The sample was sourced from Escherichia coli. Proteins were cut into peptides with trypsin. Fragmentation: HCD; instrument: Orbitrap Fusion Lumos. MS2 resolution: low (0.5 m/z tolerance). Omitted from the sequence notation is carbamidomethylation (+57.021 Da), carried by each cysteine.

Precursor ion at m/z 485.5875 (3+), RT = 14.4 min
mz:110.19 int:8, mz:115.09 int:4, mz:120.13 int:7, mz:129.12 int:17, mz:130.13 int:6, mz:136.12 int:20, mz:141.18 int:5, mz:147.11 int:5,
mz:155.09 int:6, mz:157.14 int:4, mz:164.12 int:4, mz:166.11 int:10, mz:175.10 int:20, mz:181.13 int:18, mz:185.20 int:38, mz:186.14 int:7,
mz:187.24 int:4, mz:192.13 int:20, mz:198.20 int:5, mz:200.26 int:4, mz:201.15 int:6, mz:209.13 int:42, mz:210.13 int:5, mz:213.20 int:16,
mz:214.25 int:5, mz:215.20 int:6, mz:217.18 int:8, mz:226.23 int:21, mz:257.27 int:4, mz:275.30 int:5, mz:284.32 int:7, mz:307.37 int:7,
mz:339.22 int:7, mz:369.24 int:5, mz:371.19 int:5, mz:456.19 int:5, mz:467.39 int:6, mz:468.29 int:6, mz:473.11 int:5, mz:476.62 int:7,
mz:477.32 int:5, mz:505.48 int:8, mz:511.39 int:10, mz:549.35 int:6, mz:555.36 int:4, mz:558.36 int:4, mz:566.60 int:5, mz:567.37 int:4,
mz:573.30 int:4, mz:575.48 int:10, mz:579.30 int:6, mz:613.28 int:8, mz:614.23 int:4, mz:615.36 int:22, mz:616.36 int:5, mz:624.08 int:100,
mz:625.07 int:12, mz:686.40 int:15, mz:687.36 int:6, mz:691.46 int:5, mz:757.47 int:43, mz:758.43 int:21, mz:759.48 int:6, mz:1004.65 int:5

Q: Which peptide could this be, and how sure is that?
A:
#1 AHPQLAEEFTRR - 99%

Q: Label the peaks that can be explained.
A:
175.10 → y1
166.11 → y2(2+)
579.30 → y4
511.39 → y8(2+)
575.48 → y9(2+)
624.08 → y10(2+)
209.13 → b2
181.13 → a2
110.19 → imm H
120.13 → imm F

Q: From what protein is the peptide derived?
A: Transketolase 2 (tktB, P33570), residues 316 to 327.

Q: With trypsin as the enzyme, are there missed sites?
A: The chain stayed uncut after R11, which makes 1.

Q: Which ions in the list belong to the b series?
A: b2.

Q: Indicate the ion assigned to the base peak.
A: m/z 624.08 is due to y10(2+), that is, the last 10 residues (PQLAEEFTRR), charge 2+.